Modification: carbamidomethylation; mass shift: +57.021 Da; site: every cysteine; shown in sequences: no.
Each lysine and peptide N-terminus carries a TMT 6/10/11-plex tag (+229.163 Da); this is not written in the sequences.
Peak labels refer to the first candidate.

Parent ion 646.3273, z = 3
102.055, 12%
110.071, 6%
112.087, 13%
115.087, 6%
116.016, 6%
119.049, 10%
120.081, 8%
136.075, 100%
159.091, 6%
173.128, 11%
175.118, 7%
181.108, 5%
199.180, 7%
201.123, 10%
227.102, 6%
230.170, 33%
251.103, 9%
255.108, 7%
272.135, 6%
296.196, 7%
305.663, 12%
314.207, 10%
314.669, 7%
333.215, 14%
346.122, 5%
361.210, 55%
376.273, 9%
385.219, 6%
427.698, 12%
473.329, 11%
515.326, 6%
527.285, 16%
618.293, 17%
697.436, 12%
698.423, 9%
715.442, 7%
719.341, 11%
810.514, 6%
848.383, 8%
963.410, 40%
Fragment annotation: nothing assigned
Proposed sequence: unknown
Observed mass: 1935.960 Da

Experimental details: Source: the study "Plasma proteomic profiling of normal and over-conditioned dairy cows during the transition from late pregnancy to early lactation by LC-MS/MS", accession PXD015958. Sample origin: Bos taurus. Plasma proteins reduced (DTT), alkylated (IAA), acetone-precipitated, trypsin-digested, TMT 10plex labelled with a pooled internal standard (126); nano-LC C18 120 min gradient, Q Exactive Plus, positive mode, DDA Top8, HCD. Sample details: strain: Holstein; material: blood plasma. Proteolysis was carried out with trypsin. Acquisition instrument: Q Exactive Plus.